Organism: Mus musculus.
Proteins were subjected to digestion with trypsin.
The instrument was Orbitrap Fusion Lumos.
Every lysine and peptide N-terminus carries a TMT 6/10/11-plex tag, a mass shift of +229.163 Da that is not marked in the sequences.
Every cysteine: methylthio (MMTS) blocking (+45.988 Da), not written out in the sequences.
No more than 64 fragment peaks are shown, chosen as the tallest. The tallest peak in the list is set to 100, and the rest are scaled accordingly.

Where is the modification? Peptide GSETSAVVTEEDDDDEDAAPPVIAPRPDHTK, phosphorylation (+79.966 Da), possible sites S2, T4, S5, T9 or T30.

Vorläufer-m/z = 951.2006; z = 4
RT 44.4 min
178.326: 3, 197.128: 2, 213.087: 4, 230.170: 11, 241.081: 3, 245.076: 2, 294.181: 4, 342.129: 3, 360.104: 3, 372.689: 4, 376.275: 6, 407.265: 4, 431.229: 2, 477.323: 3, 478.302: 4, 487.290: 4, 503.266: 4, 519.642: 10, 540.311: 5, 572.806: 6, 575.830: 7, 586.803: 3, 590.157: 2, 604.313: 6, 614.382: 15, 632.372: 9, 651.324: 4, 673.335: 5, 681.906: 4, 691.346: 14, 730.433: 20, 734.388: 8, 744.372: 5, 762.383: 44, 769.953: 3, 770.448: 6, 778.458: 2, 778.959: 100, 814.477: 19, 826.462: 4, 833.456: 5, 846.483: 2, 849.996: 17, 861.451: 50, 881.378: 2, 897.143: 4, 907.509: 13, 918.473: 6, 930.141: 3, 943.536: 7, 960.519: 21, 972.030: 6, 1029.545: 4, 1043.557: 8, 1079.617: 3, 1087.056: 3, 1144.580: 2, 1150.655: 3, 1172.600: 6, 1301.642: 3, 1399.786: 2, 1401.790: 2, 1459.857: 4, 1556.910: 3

The modification is assigned to T9: GSETSAVVT(ph)EEDDDDEDAAPPVIAPRPDHTK. Fits T9, not S5: b6 at 762.383, b7 at 861.451 and b8 at 960.519. Putting the modification on T9 matches b6 at 762.383, b7 at 861.451 and b8 at 960.519; putting it on T4 does not. The modification must be on T9, not on S2, to fit b6 at 762.383, b7 at 861.451 and b8 at 960.519.

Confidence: 99%
Peaks accounted for: [(778.959, "y12²⁺"), (861.451, "b7"), (762.383, "b6"), (960.519, "b8"), (730.433, "y11²⁺"), (814.477, "y13²⁺"), (849.996, "y14²⁺"), (614.382, "y3"), (691.346, "b5"), (907.509, "y15²⁺"), (230.170, "cleaved tag"), (519.642, "y12³⁺"), (632.372, "y9²⁺"), (1043.557, "b9-H3PO4"), (734.388, "a6"), (575.830, "y8²⁺"), (1172.600, "b10-H3PO4"), (604.313, "b4"), (770.448, "y12-NH3²⁺"), (972.030, "y16²⁺"), (376.275, "y1"), (744.372, "b6-H2O"), (673.335, "b5-H2O"), (833.456, "a7"), (540.311, "y7²⁺"), (681.906, "y10²⁺"), (294.181, "internal PPV"), (503.266, "b3"), (407.265, "internal PPVI"), (487.290, "y11³⁺"), (213.087, "internal PD"), (478.302, "internal PPVIA"), (1459.857, "y11"), (1029.545, "y17²⁺"), (826.462, "y5"), (477.323, "y2"), (1556.910, "y12"), (1079.617, "y7"), (360.104, "internal EDD"), (1087.056, "y18²⁺"), (1150.655, "y8"), (769.953, "y12-H2O²⁺"), (1301.642, "b11-H3PO4"), (1144.580, "y19²⁺"), (245.076, "internal ED"), (197.128, "internal PV")]